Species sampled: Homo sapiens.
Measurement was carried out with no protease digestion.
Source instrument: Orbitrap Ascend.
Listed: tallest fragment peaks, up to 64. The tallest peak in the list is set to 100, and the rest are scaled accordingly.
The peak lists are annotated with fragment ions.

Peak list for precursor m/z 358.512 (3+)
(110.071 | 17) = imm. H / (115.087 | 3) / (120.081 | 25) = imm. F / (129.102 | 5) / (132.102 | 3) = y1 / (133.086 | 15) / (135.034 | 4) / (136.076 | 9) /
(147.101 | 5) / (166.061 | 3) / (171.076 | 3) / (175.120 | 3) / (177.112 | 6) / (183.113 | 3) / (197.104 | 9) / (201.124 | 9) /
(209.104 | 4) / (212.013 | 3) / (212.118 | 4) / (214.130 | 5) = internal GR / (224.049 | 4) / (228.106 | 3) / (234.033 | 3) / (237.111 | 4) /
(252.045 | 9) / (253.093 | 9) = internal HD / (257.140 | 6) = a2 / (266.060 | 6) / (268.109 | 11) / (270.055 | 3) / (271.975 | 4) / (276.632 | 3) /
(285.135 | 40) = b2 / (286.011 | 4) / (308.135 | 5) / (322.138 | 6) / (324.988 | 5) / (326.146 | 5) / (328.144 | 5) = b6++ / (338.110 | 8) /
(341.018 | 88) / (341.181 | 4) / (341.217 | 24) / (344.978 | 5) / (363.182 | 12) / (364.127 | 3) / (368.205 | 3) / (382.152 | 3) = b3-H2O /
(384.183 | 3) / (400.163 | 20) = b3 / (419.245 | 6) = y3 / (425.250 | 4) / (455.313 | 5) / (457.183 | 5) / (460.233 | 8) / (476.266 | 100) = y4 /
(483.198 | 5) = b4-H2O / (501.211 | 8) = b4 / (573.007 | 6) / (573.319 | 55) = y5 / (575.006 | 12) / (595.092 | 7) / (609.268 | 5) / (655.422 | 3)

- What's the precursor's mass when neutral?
  From (m/z − 1.00728) × 3 we get 1072.514 Da.

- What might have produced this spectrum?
  FHDTPGRML (0.99)

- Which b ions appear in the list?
  b2, b3, b4 and b6.

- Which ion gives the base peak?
  The identity of the m/z 476.266 peak is y4: the last 4 residues (GRML), charge 1+.

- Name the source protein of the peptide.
  Acetyl-CoA carboxylase 2 (ACACB, O00763), residues 2300 to 2308.